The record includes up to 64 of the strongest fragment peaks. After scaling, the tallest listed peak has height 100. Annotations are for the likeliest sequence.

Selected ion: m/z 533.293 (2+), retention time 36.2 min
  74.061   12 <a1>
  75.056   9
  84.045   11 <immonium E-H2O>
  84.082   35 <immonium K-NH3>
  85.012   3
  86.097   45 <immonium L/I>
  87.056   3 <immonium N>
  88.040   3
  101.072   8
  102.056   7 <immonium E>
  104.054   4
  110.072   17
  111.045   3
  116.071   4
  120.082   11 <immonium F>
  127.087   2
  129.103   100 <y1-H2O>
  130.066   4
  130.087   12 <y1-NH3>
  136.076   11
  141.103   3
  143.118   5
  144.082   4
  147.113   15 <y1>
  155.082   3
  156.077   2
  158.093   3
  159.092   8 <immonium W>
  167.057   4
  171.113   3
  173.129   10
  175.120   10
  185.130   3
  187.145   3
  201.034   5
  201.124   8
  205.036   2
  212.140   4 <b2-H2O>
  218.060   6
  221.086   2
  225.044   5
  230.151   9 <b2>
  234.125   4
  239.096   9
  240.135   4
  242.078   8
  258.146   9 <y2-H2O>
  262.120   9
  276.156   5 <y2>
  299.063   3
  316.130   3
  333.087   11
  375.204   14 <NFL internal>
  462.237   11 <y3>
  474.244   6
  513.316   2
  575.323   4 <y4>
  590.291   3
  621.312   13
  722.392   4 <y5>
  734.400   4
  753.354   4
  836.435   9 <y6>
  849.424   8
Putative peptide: TKNFLWEK (very high)
Formula: C51H76N12O13
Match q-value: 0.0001
Observed mass: 1064.571 Da
Order taken from the database: T1-K2
Probable co-eluting peptide: GC[+57.0215]DIFNANR/2 at m/z 533.74, with y1 175.120, b2 218.060, b3 333.087, y4 474.244, y5 621.312, y6 734.400, y7 849.424

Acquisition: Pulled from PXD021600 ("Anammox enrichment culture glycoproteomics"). The study's record names Candidatus Kuenenia stuttgartensis and Candidatus Brocadia sapporoensis. Experimental condition: material: enrichment culture biomass. Protease: trypsin. MS/MS on Q Exactive, fragmentation by HCD.